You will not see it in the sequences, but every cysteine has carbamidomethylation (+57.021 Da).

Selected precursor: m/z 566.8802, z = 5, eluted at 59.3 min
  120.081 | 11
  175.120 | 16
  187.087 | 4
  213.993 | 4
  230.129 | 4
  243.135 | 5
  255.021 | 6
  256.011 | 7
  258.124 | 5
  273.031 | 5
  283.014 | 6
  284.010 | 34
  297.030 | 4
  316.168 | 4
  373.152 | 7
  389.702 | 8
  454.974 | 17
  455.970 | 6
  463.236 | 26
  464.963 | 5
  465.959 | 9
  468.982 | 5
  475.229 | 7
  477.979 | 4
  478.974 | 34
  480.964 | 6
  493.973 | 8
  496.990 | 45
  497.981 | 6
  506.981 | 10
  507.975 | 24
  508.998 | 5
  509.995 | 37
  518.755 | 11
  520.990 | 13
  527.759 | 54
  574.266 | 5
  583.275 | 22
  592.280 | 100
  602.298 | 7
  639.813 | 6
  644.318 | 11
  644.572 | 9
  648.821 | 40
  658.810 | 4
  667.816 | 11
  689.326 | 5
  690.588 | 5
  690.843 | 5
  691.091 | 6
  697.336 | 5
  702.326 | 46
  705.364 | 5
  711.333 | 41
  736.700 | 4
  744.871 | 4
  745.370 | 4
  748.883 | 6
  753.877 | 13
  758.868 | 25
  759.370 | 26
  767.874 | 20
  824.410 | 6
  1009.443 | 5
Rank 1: AWDLHHRWTMSLLEEFFRQGDR
Confidence: very strong, 99%
Molecular formula: C128H184N38O34S
Monoisotopic mass: 2829.3558 Da
Mass error: +3.1 ppm
Backbone bonds with an ion: 14 of 21
Protein: Dual specificity calcium/calmodulin-dependent 3',5'-cyclic nucleotide phosphodiesterase 1C (PDE1C, Q14123)
Position in protein: 383-404
Precursor neutral mass: 2829.365 Da
Residues the ladder does not order: A1-W2, L4-H5, H6-T9, Q19-D21
Fragment assignments: 175.12 (y1), 475.23 (y4), 316.17 (y5++), 389.70 (y6++), 463.24 (y7++), 527.76 (y8++), 592.28 (y9++), 648.82 (y10++), 705.36 (y11++), 748.88 (y12++), 736.70 (y17+++), 258.12 (b2), 373.15 (b3), 602.30 (b9++), 667.82 (b10++), 711.33 (b11++), 767.87 (b12++), 824.41 (b13++), 518.76 (y8-H2O++), 583.28 (y9-H2O++), 639.81 (y10-H2O++), 658.81 (b10-H2O++), 702.33 (b11-H2O++), 758.87 (b12-H2O++), 230.13 (a2), 243.14 (int(LE)), 120.08 (immonium F), 759.37 (b12-H2O++ M+1)

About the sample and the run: Derived from Homo sapiens. Protein digestion was performed with trypsin. Tandem mass spectra were obtained by HCD.